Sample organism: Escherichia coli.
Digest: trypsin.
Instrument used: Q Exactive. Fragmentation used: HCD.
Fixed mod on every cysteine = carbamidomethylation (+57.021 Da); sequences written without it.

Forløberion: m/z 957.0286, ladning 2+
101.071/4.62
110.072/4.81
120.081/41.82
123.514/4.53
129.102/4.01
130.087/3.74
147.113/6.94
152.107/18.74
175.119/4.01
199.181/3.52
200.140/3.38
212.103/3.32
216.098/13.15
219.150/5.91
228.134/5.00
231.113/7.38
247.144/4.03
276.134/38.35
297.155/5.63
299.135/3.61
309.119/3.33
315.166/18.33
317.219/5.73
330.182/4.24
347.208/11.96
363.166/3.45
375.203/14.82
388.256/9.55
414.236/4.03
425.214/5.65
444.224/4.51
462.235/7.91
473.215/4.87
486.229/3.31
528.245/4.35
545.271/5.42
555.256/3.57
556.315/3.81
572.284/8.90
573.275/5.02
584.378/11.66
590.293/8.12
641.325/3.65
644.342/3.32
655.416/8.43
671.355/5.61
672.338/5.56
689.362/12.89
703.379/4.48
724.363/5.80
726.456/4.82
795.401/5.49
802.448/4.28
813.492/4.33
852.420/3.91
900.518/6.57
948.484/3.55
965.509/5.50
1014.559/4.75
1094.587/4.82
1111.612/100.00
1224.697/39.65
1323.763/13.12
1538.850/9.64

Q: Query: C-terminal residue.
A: The residue is lysine (K).

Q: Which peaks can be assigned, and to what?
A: 147.113 -> y1 | 317.219 -> y3 | 388.256 -> y4 | 584.378 -> y5 | 655.416 -> y6 | 726.456 -> y7 | 813.492 -> y8 | 900.518 -> y9 | 1014.559 -> y10 | 1111.612 -> y11 | 556.315 -> y11++ | 1224.697 -> y12 | 1323.763 -> y13 | 1538.850 -> y15 | 276.134 -> b3 | 375.203 -> b4 | 462.235 -> b5 | 590.293 -> b6 | 689.362 -> b7 | 802.448 -> b8 | 129.102 -> y1-H2O | 130.087 -> y1-NH3 | 1094.587 -> y11-NH3 | 444.224 -> b5-H2O | 572.284 -> b6-H2O | 671.355 -> b7-H2O | 672.338 -> b7-NH3 | 101.071 -> a2 | 347.208 -> a4 | 200.140 -> internal QV-CO | 212.103 -> internal PN | 216.098 -> internal SQ | 219.150 -> internal FV-CO | 228.134 -> internal QV | 247.144 -> internal FV | 297.155 -> internal VSQ-H2O | 299.135 -> internal PNS | 315.166 -> internal VSQ | 414.236 -> internal VSQV | 528.245 -> internal PNSSAA | 120.081 -> immonium F

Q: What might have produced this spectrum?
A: GAFVSQVLPNSSAAK(cr)AGIK - 99%

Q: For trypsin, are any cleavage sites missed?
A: Zero.

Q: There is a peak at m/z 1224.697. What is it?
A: The ion y12 gives the peak at m/z 1224.697; it corresponds to the last 12 residues (LPNSSAAKAGIK), charge 1+.